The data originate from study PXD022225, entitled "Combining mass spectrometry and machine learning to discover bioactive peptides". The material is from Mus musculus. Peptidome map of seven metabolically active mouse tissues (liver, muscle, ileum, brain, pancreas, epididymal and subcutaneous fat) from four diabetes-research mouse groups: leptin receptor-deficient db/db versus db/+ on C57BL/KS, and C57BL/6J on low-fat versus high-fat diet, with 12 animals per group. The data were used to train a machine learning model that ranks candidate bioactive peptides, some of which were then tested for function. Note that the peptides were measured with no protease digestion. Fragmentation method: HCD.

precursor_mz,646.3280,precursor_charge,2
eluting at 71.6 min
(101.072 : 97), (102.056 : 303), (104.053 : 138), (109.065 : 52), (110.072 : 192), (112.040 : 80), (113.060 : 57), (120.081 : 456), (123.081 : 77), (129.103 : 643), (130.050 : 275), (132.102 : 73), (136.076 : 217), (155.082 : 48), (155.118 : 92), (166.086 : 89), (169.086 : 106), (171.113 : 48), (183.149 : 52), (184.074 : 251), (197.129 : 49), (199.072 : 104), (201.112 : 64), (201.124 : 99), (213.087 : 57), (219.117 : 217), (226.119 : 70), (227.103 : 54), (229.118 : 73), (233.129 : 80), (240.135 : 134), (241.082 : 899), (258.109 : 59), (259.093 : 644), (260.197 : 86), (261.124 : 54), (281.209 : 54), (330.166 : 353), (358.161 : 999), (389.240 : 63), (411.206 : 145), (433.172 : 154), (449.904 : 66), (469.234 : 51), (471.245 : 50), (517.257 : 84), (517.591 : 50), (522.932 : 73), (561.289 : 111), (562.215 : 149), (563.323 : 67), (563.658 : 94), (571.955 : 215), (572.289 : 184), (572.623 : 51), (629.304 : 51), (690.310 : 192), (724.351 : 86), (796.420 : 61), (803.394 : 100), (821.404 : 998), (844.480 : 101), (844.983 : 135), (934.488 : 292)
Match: [Acetyl]-SEVLPYGDEKL
Estimated confidence: 99%
Theoretical neutral mass: 1290.6343 Da | Precursor mass error: +5.5 ppm | Explained intensity: 58% | Backbone bonds with an ion: 9 of 10 | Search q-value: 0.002 | Protein match: Calcium/calmodulin-dependent protein kinase II inhibitor 1 (Camk2n1, Q6QWF9) | Protein positions: 2-12 | Species: Mus musculus | Measured neutral mass: 1290.641 Da
Peak annotations:
(101.072 : 97) ?, (102.056 : 303) a1+, (104.053 : 138) ?, (109.065 : 52) ?, (110.072 : 192) ?, (112.040 : 80) ?, (113.060 : 57) ?, (120.081 : 456) ?, (123.081 : 77) ?, (129.103 : 643) ?, (130.050 : 275) b1+, (132.102 : 73) y1+, (136.076 : 217) Y immonium, (155.082 : 48) ?, (155.118 : 92) ?, (166.086 : 89) ?, (169.086 : 106) ?, (171.113 : 48) ?, (183.149 : 52) ?, (184.074 : 251) ?, (197.129 : 49) ?, (199.072 : 104) ?, (201.112 : 64) ?, (201.124 : 99) int EV-CO, (213.087 : 57) ?, (219.117 : 217) ?, (226.119 : 70) ?, (227.103 : 54) ?, (229.118 : 73) int EV, (233.129 : 80) int PY-CO, (240.135 : 134) ?, (241.082 : 899) b2-H2O+, (258.109 : 59) ?, (259.093 : 644) b2+, (260.197 : 86) y2+, (261.124 : 54) int PY, (281.209 : 54) ?, (330.166 : 353) a3+, (358.161 : 999) b3+, (389.240 : 63) y3+, (411.206 : 145) y7++, (433.172 : 154) int PYGD, (449.904 : 66) ?, (469.234 : 51) ?, (471.245 : 50) b4+, (517.257 : 84) ?, (517.591 : 50) ?, (522.932 : 73) ?, (561.289 : 111) y5+, (562.215 : 149) int PYGDE, (563.323 : 67) ?, (563.658 : 94) ?, (571.955 : 215) ?, (572.289 : 184) ?, (572.623 : 51) ?, (629.304 : 51) ?, (690.310 : 192) int PYGDEK, (724.351 : 86) y6+, (796.420 : 61) ?, (803.394 : 100) y7-H2O+, (821.404 : 998) y7+, (844.480 : 101) ?, (844.983 : 135) ?, (934.488 : 292) y8+